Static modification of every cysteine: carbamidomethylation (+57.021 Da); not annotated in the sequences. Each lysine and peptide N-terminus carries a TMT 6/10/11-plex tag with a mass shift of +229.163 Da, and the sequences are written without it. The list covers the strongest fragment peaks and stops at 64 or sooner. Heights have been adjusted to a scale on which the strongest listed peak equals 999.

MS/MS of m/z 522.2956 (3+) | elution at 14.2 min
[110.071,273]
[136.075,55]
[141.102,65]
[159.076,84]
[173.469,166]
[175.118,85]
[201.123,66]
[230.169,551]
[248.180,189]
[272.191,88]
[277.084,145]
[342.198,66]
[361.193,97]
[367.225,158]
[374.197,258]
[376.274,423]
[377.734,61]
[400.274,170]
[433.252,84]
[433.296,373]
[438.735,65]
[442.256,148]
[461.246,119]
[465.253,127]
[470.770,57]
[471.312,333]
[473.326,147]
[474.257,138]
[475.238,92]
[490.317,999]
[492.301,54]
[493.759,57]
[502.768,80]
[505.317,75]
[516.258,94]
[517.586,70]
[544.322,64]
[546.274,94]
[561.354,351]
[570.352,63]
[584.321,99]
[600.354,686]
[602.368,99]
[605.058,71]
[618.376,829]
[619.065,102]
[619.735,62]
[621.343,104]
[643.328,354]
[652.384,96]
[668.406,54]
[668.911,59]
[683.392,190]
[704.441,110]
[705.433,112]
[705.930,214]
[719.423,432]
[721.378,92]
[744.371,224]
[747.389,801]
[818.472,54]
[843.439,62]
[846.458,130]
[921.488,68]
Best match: AVAEM(+15.99)VTGAGGK (almost certain, 99%)
Intensity explained: 57%; Backbone bonds with an ion: 10 of 11; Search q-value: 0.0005; Observed mass: 1563.865 Da
Fragment assignments:
mz,ion
159.076,TG internal
201.123,VT internal
230.169,cleaved tag
277.084,EM(+15.99) internal
376.274,y1
400.274,b2
433.296,y2
471.312,b3
474.257,y8-18^2
490.317,y3
544.322,y4-17
561.354,y4
600.354,b4
618.376,y5
683.392,b5-64
719.423,y6
747.389,b5
846.458,b6

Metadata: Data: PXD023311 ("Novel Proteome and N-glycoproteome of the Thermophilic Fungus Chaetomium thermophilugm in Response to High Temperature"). Source organism: Thermochaetoides thermophila. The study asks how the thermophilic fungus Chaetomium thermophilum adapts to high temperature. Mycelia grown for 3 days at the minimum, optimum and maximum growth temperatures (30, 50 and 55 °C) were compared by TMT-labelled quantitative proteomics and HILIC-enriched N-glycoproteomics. Sample conditions: strain: CGMCC 3.17990; material: mycelium; medium: CCM medium; time: 3 days growth; temperature: 30, 50 and 55 °C mixed in one TMT set; fraction: 12. Enzymatic digestion was performed using trypsin. Spectra were acquired by HCD fragmentation; the instrument was Q Exactive Plus.